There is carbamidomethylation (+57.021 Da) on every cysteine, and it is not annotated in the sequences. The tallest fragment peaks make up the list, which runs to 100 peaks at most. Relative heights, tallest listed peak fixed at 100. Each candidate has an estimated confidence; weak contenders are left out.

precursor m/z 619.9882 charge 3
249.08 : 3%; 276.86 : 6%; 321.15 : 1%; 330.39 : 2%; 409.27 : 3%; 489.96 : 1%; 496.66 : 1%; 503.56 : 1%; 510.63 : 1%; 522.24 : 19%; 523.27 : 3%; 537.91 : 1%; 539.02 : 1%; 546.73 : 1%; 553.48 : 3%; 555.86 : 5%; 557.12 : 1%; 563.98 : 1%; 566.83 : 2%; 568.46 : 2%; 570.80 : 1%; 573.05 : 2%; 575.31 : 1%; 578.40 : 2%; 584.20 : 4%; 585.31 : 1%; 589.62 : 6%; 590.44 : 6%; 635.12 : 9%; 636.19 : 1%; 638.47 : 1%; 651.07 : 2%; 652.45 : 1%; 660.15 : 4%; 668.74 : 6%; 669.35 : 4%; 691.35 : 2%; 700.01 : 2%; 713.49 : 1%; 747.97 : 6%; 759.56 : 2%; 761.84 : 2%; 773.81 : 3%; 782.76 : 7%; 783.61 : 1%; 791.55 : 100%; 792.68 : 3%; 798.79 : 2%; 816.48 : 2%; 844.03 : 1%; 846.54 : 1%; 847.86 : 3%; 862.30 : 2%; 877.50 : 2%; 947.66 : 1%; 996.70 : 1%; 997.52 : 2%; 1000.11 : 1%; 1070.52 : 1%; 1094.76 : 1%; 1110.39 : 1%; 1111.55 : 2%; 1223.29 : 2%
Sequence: YLSLM[Oxidation]EDKNLLLM[Oxidation]DK - confident, 99%
Modified residues: oxidation on M5 and oxidation on M13
Calculated mass: 1856.9264 Da
Share of listed intensity explained: 62%
Cleavages seen: 7 of 14
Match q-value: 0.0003
From protein: Ryanodine receptor 2 (Ryr2, E9Q401)
Position in protein: 305-319
Taxon: Mus musculus
Measured neutral mass: 1856.943 Da
Order not shown by the fragments: Y1-L2, L4-E6, D7-N9, L12-M13, D14-K15
Fragment matches: y4 (522.24); y5 (635.12); y9 2+ (553.48); y12 2+ (747.97); y13 2+ (791.55); b2 (276.86); b9 2+ (555.86); b11 2+ (668.74); b13 2+ (798.79); a2 (249.08); y4 isotope (523.27); y5 isotope (636.19)

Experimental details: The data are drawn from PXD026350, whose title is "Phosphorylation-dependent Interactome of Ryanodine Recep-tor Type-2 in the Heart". Taxon: Mus musculus. Sample conditions: material: heart ventricle lysate. Proteins were proteolysed with trypsin. Mass spectrometer: LTQ Orbitrap Discovery. Fragmentation method: CID. Low-resolution MS/MS; allow 0.5 m/z on fragment masses.